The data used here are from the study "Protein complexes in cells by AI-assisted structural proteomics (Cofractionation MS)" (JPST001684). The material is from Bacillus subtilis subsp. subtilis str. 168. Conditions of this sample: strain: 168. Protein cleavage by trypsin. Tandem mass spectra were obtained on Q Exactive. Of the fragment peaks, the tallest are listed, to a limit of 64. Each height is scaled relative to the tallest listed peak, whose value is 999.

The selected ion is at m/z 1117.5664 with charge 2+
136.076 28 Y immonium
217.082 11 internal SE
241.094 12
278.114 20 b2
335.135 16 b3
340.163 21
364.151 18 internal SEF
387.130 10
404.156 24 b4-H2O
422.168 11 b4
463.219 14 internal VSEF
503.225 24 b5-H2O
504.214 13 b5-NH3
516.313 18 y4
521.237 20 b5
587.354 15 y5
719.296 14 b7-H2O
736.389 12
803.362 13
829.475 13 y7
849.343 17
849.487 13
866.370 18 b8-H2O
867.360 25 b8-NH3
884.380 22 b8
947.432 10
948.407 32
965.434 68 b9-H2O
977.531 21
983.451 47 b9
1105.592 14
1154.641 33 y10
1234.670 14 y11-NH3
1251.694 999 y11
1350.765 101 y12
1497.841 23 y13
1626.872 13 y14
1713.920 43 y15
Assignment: YNGSVSEFVPPEVELALQQK - 99%
Elemental formula: C101H156N24O33
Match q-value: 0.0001
Protein's organism: Bacillus subtilis
Observed mass: 2233.118 Da